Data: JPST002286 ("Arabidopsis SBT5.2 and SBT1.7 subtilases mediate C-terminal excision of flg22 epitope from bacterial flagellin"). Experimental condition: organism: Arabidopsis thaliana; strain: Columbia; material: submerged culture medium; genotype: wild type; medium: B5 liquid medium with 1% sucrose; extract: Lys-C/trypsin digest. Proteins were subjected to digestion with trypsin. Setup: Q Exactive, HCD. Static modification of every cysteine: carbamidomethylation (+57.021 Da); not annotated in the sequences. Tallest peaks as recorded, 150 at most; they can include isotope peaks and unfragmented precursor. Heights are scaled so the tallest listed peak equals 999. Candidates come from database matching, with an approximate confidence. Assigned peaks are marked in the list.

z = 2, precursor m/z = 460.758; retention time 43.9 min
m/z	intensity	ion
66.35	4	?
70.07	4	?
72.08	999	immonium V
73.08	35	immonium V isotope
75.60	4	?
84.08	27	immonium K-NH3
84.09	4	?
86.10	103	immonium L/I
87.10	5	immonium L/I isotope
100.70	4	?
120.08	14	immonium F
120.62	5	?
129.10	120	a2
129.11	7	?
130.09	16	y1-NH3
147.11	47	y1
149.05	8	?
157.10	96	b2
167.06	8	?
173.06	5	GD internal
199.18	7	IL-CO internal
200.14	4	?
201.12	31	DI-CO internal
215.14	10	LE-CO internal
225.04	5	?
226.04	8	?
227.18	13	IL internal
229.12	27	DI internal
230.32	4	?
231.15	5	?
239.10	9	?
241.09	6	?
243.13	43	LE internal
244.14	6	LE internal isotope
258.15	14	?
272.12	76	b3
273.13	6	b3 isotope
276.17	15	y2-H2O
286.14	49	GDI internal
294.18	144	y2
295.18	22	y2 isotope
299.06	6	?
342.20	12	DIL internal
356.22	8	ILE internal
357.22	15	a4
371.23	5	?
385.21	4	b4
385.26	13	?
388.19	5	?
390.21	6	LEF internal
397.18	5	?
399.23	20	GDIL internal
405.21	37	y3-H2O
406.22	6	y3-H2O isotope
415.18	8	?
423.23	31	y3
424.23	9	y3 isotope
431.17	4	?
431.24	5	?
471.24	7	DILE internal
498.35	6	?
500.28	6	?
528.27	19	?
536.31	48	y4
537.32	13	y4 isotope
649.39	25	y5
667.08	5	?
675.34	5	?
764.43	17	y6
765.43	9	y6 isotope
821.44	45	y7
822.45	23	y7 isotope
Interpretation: VGDILEFK (high, 99%)
Mods: none
Bond coverage: 7 of 7
Measured neutral mass: 919.501 Da
Residues whose order the peaks leave open: none